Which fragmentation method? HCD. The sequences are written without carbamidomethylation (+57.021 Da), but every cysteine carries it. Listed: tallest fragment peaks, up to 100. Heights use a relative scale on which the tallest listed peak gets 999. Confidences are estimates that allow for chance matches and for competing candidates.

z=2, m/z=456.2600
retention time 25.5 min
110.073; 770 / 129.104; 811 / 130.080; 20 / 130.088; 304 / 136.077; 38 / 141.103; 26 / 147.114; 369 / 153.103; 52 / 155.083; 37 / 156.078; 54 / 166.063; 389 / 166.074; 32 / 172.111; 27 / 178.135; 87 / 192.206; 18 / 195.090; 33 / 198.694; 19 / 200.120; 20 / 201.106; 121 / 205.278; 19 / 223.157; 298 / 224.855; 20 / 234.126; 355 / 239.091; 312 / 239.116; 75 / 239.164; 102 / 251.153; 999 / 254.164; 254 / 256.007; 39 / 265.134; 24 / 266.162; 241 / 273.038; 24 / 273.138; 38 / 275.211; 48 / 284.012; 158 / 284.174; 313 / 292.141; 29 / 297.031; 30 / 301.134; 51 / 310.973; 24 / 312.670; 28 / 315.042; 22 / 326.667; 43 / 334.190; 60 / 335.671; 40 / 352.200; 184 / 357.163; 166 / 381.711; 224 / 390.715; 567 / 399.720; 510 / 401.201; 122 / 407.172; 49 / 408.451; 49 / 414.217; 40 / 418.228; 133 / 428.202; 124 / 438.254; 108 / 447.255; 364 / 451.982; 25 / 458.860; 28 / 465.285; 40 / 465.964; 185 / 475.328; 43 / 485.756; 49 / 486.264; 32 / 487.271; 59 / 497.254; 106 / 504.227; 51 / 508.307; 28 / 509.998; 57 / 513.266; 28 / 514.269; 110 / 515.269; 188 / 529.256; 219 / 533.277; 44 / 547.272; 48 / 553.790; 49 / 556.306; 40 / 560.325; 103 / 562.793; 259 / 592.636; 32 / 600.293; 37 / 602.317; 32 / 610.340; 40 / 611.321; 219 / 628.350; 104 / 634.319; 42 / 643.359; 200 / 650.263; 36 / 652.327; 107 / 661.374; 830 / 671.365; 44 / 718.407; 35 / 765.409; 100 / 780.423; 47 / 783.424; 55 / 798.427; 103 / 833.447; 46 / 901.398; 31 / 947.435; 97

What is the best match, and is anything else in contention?
LHTLYHK, confident, 99%

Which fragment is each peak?
- b2, 251.153
- y5, 661.374
- y1-H2O, 129.104
- Imm-H, 110.073
- y6-H2O++, 390.715
- y6++, 399.720
- y1, 147.114
- parent-H2O++, 447.255
- y2, 284.174
- y1-NH3, 130.088
- a2, 223.157
- y2-H2O, 266.162
- y5-H2O, 643.359
- internal HTLY, 515.269
- b3, 352.200
- b5, 628.350
- y6, 798.427
- y4, 560.325
- b6, 765.409
- internal HT, 239.116
- b3-H2O, 334.190
- internal YH, 301.134
- y6-H2O, 780.423
- b4, 465.285
- internal LYH, 414.217
- b5-H2O, 610.340
- internal YH-CO, 273.138
- Imm-Y, 136.077

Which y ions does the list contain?
y1, y2, y4, y5 and y6.

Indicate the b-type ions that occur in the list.
b2, b3, b4, b5 and b6.